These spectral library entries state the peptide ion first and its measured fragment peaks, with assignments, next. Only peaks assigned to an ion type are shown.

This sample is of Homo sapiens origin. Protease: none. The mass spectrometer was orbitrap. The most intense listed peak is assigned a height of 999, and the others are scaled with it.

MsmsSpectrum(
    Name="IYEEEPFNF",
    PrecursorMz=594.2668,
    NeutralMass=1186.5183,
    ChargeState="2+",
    peakList={86.097: (244, "immonium L/I"), 87.056: (149, "immonium N"), 120.081: (999, "immonium F"), 136.076: (483, "immonium Y"), 166.086: (484, "y1"), 217.134: (91, "internal PF-CO"), 245.129: (98, "internal PF"), 249.160: (242, "a2"), 259.092: (84, "internal EE"), 262.119: (64, "y2-H2O"), 263.102: (102, "y2-NH3"), 277.155: (94, "b2"), 280.128: (76, "y2"), 293.113: (70, "internal YE"), 359.171: (89, "internal PFN"), 406.198: (71, "b3"), 422.159: (63, "internal YEE"), 535.239: (89, "b4"), 551.201: (67, "internal YEEE"), 761.337: (83, "b6")}
)
Confidence in the match: 0.99

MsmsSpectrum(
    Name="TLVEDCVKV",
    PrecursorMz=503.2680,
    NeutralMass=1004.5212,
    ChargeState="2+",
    peakList={72.082: (176, "immonium V"), 74.061: (35, "a1"), 84.082: (42, "immonium K-NH3"), 86.097: (304, "immonium L/I"), 187.145: (999, "a2"), 201.124: (44, "internal VE-CO"), 215.140: (421, "b2"), 229.118: (46, "internal VE"), 246.182: (178, "y2"), 348.087: (18, "internal EDC"), 447.155: (112, "internal VEDC"), 563.286: (65, "y5"), 674.321: (22, "y6-H2O"), 692.329: (192, "y6"), 791.399: (495, "y7")}
)
Confidence in the match: 0.99

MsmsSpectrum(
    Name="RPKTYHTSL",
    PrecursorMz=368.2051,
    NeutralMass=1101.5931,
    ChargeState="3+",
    peakList={84.082: (792, "immonium K-NH3"), 86.097: (907, "immonium L/I"), 110.072: (402, "immonium H"), 132.102: (493, "y1"), 136.076: (511, "immonium Y"), 161.092: (60, "internal TS-CO"), 171.077: (80, "internal TS-H2O"), 189.087: (67, "internal TS"), 201.124: (61, "y2-H2O"), 219.134: (208, "y2"), 242.155: (72, "b4 2+"), 254.162: (355, "b2"), 301.130: (163, "internal YH"), 382.257: (189, "b3"), 384.166: (49, "internal TYH-H2O"), 402.177: (57, "internal TYH"), 755.432: (360, "a6"), 765.414: (123, "b6-H2O"), 783.427: (999, "b6"), 866.464: (674, "b7-H2O"), 884.476: (239, "b7"), 943.512: (108, "a8"), 953.495: (834, "b8-H2O"), 971.507: (392, "b8")}
)
Confidence in the match: 0.99